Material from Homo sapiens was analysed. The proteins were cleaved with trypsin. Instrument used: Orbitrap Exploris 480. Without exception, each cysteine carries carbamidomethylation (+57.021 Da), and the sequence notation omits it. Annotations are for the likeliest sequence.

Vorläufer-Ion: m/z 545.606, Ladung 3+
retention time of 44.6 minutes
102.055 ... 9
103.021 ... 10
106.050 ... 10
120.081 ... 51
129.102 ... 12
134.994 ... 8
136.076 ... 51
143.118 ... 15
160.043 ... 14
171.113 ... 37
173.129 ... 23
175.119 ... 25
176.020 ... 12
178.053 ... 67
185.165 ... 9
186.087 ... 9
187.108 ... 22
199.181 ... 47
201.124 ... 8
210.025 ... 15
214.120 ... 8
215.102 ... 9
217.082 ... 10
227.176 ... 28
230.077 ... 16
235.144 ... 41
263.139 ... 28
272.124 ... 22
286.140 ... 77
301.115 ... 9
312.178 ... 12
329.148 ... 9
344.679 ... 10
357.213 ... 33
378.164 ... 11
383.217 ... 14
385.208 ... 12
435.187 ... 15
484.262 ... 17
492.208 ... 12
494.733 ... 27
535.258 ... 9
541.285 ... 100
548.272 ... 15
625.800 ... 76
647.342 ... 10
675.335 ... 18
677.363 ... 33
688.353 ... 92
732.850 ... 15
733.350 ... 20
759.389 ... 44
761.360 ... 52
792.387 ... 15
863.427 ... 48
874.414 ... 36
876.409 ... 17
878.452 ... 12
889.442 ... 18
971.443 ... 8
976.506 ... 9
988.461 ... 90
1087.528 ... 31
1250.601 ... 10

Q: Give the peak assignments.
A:
175.119,y1+ +R
312.178,y2+ +H
383.217,y3+ +A
484.262,y4+ +T
541.285,y5+ +G
688.353,y6+ +F
344.679,y6++
759.389,y7+ +A
874.414,y8+ +D
988.461,y9+ +N
494.733,y9++
1087.528,y10+ +V
1250.601,y11+ +Y
625.800,y11++
675.335,y12++ +V
732.850,y13++ +D
761.360,y14++ +G
171.113,b2+ +LG
286.140,b3+ +D
385.208,b4+ +V
548.272,b5+ +Y
647.342,b6+ +V
876.409,b8+ +ND
971.443,y9-NH3+
535.258,y10-H2O++
143.118,a2+
357.213,a4+
187.108,DV-CO internal
214.120,VN internal
215.102,DV internal
230.077,ND internal
235.144,VY-CO internal
263.139,VY internal
272.124,GDV internal
301.115,NDA internal
329.148,VND internal
378.164,DVY internal
435.187,GDVY internal
492.208,YVND internal
120.081,immonium F
136.076,immonium Y
733.350,y13++ 13C

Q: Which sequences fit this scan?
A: LGDVYVNDAFGTAHR
Est. probability: 99%
Probably co-isolated: LLADPTGAFGK, 2+, precursor 545.30. Ions: b2+ 227.176, y7+ 677.363, y8+ 792.387, y9+ 863.427, y10+ 976.506